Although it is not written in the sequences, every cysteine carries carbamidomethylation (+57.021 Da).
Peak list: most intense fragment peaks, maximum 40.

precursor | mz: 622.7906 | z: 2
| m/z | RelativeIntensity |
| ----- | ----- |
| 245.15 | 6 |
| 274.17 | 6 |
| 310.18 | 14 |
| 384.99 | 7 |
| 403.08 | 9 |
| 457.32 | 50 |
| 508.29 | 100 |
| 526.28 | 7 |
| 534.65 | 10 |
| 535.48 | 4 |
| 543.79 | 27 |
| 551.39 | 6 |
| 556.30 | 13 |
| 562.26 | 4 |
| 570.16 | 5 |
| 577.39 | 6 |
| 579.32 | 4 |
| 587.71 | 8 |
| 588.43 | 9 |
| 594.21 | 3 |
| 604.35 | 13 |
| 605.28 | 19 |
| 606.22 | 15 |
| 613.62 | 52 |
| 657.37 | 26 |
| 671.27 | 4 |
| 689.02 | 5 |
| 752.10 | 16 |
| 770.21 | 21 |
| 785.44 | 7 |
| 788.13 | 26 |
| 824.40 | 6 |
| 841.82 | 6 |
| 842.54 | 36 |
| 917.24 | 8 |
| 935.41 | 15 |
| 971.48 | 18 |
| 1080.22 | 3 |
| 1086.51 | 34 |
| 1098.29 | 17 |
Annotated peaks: 310.18 -> y2 +YK, 457.32 -> y3 +F, 556.30 -> y4 +V, 657.37 -> y5 +T, 785.44 -> y6 +Q, 842.54 -> y7 +G, 971.48 -> y8 +E, 1086.51 -> y9 +D, 543.79 -> y9²⁺, 579.32 -> y10²⁺ +A, 274.17 -> b3 +SAD, 403.08 -> b4 +E, 935.41 -> b9, 824.40 -> y7-H2O, 570.16 -> b6-H2O, 671.27 -> b7-H2O, 613.62 -> precursor-H2O²⁺
Leading candidate: SADEGQTVFYK
Confidence in the match: very high
Other possibilities: none
Formula: C55H81N13O20
Calculated monoisotopic mass: 1243.5721 Da
Precursor mass error: -4.4 ppm
Share of listed intensity explained: 51%
Backbone bonds with an ion: 9 of 10
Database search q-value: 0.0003
Measured neutral mass: 1243.567 Da
Residues whose order the peaks leave open: Y10-K11

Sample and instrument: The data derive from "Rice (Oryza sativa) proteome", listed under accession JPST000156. The sample material stems from Oryza sativa. Proteolysis: trypsin. Run on LTQ Orbitrap. Fragment masses are of low resolution, good to about 0.5 m/z.